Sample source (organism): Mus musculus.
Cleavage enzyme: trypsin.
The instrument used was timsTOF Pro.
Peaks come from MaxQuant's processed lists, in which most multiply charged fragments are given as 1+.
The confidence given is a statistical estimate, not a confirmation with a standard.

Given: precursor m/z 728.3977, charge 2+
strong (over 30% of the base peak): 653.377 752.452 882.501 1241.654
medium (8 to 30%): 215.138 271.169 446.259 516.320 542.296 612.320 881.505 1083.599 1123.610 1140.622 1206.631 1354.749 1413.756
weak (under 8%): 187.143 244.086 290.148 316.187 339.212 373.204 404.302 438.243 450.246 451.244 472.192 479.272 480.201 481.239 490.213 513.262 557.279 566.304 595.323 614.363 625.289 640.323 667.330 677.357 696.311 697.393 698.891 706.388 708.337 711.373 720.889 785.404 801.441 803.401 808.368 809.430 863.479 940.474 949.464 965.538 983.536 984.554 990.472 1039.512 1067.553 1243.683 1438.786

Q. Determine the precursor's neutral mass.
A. The neutral mass is 1454.781 Da, from (m/z − 1.00728) × 2.

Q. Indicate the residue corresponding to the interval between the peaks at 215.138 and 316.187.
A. Delta = 101.049; match: threonine (T) (residue mass 101.048).

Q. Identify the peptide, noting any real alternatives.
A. TLTGTTEVHVNKR (very high)

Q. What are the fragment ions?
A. 1241.654 -> y11 | 752.452 -> y6 | 653.377 -> y5 | 1140.622 -> y10 | 1083.599 -> y9 | 1354.749 -> y12 | 516.320 -> y4 | 612.320 -> y11-H2O 2+ | 542.296 -> y9 2+ | 881.505 -> y7 | 215.138 -> b2 | 803.401 -> b8 | 940.474 -> b9 | 863.479 -> y7-H2O | 316.187 -> b3 | 785.404 -> b8-H2O | 479.272 -> internal HVNK | 373.204 -> b4 | 187.143 -> a2 | 450.246 -> internal VHVN

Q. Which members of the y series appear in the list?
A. y4, y5, y6, y7, y9, y10, y11 and y12.

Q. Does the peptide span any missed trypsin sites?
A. 1 skipped, after K12.